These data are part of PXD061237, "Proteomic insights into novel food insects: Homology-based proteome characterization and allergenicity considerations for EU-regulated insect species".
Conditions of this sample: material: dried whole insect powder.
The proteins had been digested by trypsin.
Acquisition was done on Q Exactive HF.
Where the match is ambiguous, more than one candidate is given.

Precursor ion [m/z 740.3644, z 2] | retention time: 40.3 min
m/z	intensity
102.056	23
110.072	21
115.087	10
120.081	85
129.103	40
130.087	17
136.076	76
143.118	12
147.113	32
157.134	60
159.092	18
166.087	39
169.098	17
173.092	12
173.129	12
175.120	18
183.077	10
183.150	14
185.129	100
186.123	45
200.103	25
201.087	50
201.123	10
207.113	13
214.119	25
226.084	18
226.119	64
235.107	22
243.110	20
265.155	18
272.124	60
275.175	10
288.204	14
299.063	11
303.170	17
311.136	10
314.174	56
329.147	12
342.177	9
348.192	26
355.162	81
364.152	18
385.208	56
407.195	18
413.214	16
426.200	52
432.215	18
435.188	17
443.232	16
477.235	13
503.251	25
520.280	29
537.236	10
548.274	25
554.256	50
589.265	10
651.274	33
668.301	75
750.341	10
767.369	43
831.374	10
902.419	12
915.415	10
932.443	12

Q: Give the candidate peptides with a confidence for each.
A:
1) LAEAYPQEAQNVF [confident, 99%]

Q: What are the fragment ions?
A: 166.087 y1+ | 265.155 y2+ | 932.443 y8+ | 185.129 b2+ | 314.174 b3+ | 385.208 b4+ | 548.274 b5+ | 902.419 b8+ | 915.415 y8-NH3+ | 157.134 a2+ | 520.280 a5+ | 272.124 int AEA | 311.136 int QEA-H2O | 329.147 int QEA | 342.177 int QNV | 355.162 int PQE | 364.152 int EAY | 413.214 int AQNV | 426.200 int PQEA | 435.188 int AEAY | 554.256 int PQEAQ | 668.301 int PQEAQN | 102.056 imm(E) | 120.081 imm(F) | 136.076 imm(Y)